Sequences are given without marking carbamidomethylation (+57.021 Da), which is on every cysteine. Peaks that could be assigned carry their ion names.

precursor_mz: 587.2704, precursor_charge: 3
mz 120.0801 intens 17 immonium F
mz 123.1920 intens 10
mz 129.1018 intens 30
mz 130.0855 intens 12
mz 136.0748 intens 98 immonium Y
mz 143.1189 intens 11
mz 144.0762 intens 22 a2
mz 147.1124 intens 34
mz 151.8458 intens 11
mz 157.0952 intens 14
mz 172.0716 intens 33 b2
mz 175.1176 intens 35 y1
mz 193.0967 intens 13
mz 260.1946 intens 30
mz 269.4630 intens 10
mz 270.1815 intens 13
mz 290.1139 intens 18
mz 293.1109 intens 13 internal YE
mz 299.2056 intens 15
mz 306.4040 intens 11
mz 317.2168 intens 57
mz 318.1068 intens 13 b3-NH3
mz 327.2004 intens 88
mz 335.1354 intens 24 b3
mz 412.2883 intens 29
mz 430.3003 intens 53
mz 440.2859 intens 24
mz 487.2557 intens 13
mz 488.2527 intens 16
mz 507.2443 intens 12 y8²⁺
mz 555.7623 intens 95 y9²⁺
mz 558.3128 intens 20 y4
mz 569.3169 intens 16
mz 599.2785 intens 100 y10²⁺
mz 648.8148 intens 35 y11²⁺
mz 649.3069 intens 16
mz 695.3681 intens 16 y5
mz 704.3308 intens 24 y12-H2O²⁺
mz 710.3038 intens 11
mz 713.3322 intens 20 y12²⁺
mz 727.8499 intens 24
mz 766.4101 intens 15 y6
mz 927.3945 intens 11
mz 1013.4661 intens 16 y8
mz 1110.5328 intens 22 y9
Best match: NGYEVSPSCAHHFVR
Probability: 99%
Next best: -
PTMs: only the fixed ones
Monoisotopic mass: 1758.7896 Da
Mass error: -0.2 ppm
Intensity explained: 52%
Backbone bonds with an ion: 10 of 14
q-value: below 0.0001
Protein match: Proteasome subunit beta type-2 (pbs-4, P91477)
Position in protein: 72-86
Stretches of unproven order: N1-G2, S8-C9, H12-V14

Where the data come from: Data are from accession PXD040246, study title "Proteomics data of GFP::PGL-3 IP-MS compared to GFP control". The sample originates from Caenorhabditis elegans. Immunoprecipitation-mass spectrometry was used to identify protein components of PGL granules in heat-stressed Caenorhabditis elegans embryos. GFP::PGL-3 was pulled down with GFP-Trap beads from extracts of embryos grown at 26 °C and compared with a GFP-only control pull-down. Experimental condition: material: embryos; treatment: heat stress (26 °C); extract: GFP-Trap immunoprecipitation. The protein sample was treated with trypsin for digestion. Mass spectrometer Orbitrap Exploris 480, fragmentation HCD.